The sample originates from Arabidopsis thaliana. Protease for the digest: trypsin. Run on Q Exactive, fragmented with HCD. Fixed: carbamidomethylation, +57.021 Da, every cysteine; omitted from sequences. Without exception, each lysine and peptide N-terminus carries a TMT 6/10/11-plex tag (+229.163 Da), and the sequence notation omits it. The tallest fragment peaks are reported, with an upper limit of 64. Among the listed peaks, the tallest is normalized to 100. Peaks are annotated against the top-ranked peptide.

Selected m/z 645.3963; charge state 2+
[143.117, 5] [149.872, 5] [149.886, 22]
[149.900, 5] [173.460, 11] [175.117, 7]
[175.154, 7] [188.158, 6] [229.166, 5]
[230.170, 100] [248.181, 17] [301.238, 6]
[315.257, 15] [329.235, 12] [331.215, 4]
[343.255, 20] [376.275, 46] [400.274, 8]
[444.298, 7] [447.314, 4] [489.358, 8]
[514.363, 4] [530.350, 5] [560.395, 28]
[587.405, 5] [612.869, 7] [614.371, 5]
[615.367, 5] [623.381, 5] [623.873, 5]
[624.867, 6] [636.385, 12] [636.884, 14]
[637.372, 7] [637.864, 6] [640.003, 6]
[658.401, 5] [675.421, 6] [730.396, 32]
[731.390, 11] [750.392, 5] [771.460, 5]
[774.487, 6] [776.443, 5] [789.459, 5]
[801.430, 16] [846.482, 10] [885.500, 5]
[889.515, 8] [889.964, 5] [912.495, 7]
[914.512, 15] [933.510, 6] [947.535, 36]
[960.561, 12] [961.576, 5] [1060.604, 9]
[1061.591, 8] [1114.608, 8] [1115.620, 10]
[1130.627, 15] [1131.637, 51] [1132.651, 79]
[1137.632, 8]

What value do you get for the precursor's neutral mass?
It is 1288.778 Da, since (m/z − 1.00728) × 2 gives that value.

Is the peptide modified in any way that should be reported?
No reportable modification.

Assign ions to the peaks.
376.275 (y1), 489.358 (y2), 560.395 (y3), 675.421 (y4), 789.459 (y5), 846.482 (y6), 947.535 (y7), 343.255 (b1), 444.298 (b2), 615.367 (b4), 730.396 (b5), 801.430 (b6), 914.512 (b7), 658.401 (y4-NH3), 771.460 (y5-H2O), 315.257 (a1), 636.385 (prec-H2O++), 636.884 (prec-NH3++), 230.170 (intact tag)

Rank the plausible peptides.
ITGNDAIK (prob. 99%)

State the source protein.
EH domain-containing protein 1 (EHD1, Q94CF0), residues 34 to 41; number of other genes with the same peptide: 2.

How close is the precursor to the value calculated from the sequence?
The calculated m/z comes out at 645.3951, for an error of +1.9 ppm.